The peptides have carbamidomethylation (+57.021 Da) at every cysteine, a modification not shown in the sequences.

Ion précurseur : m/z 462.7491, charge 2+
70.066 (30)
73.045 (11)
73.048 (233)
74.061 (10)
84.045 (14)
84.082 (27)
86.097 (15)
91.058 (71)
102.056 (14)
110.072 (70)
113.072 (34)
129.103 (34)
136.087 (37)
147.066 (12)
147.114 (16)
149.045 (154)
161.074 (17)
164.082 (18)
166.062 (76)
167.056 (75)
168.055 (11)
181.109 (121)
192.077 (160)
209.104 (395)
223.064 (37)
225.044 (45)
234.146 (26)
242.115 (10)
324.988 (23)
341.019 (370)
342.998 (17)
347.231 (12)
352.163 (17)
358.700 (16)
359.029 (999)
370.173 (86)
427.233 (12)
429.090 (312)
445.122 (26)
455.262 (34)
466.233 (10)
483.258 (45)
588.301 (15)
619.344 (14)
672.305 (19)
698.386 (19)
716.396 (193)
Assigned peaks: y1 +K at 147.114; y2 +S at 234.146; y3 +I at 347.231; y6 +GSQ at 619.344; y7 +P at 716.396; y7 2+ at 358.700; y8 2+ +H at 427.233; b2 +AH at 209.104; y1-H2O at 129.103; y7-H2O at 698.386; a2 at 181.109; int(PGS) at 242.115; int(PGSQ) at 370.173; int(PGSQI) at 483.258; imm P at 70.066; imm Q-NH3 at 84.045; imm K-NH3 at 84.082; imm L/I at 86.097; imm H at 110.072
Sequence: AHPGSQISK
Estimated confidence: 99%
Other candidates: none
Molecular formula: C39H65N13O13 | Monoisotopic mass: 923.4825 Da | Share of listed intensity explained: 29% | Cleavages seen: 6 of 8 | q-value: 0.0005 | Taxon: Gibberella zeae | Neutral mass: 923.484 Da | Order not fixed by the main ion series: G4-Q6

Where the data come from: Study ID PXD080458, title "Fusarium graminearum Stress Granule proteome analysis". Species: Fusarium graminearum. The study characterises heat shock-induced stress granule-like structures in the wheat pathogen Fusarium graminearum, using purification followed by RNA-seq and proteomics. Proteins in the stress granule-enriched fraction were compared with whole-cell lysate under heat shock to find putative stress granule components, such as the mRNA export factor FgYra1. The sample: extract: stress granule-enriched fraction. enzyme=trypsin. Mass spectrometer used: Q Exactive.